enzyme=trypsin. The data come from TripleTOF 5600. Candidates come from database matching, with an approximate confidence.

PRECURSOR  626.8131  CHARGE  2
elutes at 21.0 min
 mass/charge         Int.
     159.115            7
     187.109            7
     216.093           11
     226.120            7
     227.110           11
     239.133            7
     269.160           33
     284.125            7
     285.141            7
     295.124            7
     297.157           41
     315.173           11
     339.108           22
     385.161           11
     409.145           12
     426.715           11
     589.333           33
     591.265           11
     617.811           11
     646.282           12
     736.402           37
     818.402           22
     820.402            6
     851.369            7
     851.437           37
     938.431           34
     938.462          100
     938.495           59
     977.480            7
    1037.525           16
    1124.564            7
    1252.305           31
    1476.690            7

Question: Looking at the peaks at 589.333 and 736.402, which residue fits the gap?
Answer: The two peaks differ by 147.069; this matches phenylalanine (F), residue mass 147.068.

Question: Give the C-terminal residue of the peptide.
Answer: Arginine, R.

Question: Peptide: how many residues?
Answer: Residue count: 12.

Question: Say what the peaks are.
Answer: {"159.115": "int. SV-CO", "187.109": "int. SV", "297.157": "b4-H2O", "589.333": "y5", "617.811": "p-H2O²⁺", "646.282": "b7-H2O", "736.402": "y6", "851.437": "y7", "938.462": "y8", "1037.525": "y9", "1124.564": "y10"}

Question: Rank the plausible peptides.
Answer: GASVSDFAEITR 0.99

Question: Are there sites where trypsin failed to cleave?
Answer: Zero.

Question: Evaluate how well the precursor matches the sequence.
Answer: Calculated m/z: 626.8120; error: +1.7 ppm.

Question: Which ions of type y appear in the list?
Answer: y5, y6, y7, y8, y9 and y10.

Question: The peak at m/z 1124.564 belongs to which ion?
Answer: m/z 1124.564 is labelled y10, which refers to the last 10 residues (SVSDFAEITR), charge 1+.